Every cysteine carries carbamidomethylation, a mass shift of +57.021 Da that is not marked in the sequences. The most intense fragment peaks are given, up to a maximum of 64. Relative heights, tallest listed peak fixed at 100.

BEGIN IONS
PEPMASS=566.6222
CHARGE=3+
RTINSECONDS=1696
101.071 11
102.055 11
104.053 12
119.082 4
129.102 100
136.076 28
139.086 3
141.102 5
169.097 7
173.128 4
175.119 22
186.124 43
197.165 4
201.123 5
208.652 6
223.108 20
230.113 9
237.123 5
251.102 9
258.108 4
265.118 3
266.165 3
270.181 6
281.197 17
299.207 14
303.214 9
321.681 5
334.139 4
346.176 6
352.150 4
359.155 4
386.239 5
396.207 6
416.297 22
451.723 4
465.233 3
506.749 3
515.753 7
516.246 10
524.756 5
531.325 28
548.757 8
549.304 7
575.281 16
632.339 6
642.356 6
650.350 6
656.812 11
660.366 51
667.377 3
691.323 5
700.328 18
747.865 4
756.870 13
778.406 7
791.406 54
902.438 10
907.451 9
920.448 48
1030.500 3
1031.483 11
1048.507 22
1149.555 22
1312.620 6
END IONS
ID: GKLSYTQQ(deam)MEDLKR - firm, 99%
Modified residues: deamidation on Q8 | Calculated monoisotopic mass: 1696.8454 Da | Mass error: -0.4 ppm | Explained intensity: 83% | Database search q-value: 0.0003 | Observed mass: 1696.845 Da
Peak annotations:
y6: 791.406
y5: 660.366
y7: 920.448
b2: 186.124
y4: 531.325
imm. Y: 136.076
y1: 175.119
y8: 1048.507
y3: 416.297
y9: 1149.555
internal SY-28: 223.108
y11(2+): 700.328
b3-18: 281.197
y9(2+): 575.281
b3: 299.207
y12(2+): 756.870
imm. M: 104.053
imm. Q: 101.071
y8-17: 1031.483
y10(2+): 656.812
imm. E: 102.055
y7-18: 902.438
y8-17(2+): 516.246
internal TQ: 230.113
internal SY: 251.102
b8: 907.451
y2: 303.214
y8-18(2+): 515.753
b7: 778.406
b2-17: 169.097
b5: 549.304
b6: 650.350
y3(2+): 208.652
y5-18: 642.356
y6(2+): 396.207
b6-18: 632.339
y10: 1312.620
y11-18(2+): 691.323
b3-18(2+): 141.102
internal LS: 201.123
b4: 386.239
y8(2+): 524.756
y5-18(2+): 321.681
internal YT-28: 237.123
internal TQQ(deam): 359.155
internal QQ(deam): 258.108
internal LS-28: 173.128
internal SYT: 352.150
y12-18(2+): 747.865
y7-18(2+): 451.723
internal SYT-18: 334.139
y8-18: 1030.500
internal YT: 265.118
y4(2+): 266.165
internal LSYT: 465.233

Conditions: Derived from Homo sapiens. Experimental condition: material: right atrium biopsy; clinical group: mitral valve regurgitation; fraction: 11. The enzyme used for digestion was trypsin. For these measurements the instrument was Q Exactive and fragmentation was done by HCD.